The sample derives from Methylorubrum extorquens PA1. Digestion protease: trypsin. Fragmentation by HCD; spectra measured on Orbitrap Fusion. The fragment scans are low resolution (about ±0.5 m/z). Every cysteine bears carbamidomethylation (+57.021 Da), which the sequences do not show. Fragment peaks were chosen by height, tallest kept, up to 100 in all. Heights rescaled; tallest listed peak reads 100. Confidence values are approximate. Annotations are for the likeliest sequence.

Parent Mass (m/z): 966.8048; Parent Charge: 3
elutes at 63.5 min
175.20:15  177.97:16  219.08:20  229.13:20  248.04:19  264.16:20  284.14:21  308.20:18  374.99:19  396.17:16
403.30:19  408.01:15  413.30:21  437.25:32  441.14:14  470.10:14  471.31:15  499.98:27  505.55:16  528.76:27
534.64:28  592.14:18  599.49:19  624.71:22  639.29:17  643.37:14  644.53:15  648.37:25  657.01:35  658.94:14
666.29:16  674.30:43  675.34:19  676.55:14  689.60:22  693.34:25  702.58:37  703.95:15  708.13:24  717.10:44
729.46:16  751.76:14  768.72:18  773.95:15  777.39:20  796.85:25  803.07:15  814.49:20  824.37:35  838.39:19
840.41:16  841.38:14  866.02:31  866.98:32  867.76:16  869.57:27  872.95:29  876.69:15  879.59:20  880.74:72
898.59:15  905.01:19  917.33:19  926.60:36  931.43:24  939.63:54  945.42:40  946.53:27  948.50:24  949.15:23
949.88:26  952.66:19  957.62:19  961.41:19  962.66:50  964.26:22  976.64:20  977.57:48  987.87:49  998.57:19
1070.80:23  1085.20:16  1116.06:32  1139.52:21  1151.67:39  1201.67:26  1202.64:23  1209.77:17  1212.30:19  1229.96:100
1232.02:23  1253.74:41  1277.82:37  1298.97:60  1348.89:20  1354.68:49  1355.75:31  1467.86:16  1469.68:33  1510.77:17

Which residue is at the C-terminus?
Arginine, R.

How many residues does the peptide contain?
Residue count: 28.

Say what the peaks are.
175.20 -> y1; 229.13 -> b2-18; 437.25 -> y3; 441.14 -> b4; 599.49 -> b6; 674.30 -> b20^3; 693.34 -> b21^3; 803.07 -> y15^2; 840.41 -> b9; 866.02 -> y25^3; 879.59 -> y8; 880.74 -> b18^2; 976.64 -> y9; 1139.52 -> y10; 1229.96 -> y24^2; 1232.02 -> b25^2; 1253.74 -> y12; 1354.68 -> y13; 1355.75 -> y13 M+1; 1467.86 -> y14

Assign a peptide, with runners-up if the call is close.
1. VFGHGTAGLFGYSHLTGGYPGGQAEYVR (confidence 99%)

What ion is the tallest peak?
The ion at m/z 1229.96 is y24^2, corresponding to the last 24 residues (GTAGLFGYSHLTGGYPGGQAEYVR), charge 2+.

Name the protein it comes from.
Putative zink-containing alcohol dehydrogenase (TK0001_3566, A0A2N9AS35), residues 118 to 145.